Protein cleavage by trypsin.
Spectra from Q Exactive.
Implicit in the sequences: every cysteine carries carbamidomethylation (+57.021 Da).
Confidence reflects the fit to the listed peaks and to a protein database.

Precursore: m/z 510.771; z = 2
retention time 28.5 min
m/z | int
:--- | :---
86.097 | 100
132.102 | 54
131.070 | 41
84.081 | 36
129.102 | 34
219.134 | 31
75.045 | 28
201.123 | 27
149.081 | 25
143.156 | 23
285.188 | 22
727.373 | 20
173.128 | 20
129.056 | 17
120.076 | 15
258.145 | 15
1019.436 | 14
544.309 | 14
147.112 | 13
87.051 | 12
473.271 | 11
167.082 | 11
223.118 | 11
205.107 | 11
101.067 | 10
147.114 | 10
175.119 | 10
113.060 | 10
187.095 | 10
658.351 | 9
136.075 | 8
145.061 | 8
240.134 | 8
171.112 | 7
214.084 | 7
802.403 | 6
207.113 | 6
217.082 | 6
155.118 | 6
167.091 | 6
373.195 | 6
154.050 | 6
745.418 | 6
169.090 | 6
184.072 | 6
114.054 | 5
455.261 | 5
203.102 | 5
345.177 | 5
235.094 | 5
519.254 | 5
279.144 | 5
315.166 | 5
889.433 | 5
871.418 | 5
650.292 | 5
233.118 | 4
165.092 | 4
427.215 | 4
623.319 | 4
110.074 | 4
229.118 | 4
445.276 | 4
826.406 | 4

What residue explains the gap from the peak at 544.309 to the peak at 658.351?
The distance between the peaks is 114.042, which fits the residue mass of asparagine (N), 114.043.

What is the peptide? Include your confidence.
KGSSLANSGSL
Confidence: very high, 99%

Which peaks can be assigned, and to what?
y1 132.102
y2 219.134
b5 473.271
b6 544.309
b7 658.351
b8²⁺ 373.195
b9 802.403
b10 889.433
y2-H2O 201.123
y3-H2O 258.145
y4-H2O 345.177
b5-H2O 455.261
b8-H2O 727.373
b10-H2O 871.418
a5 445.276
imm K-NH3 84.081
imm L/I 86.097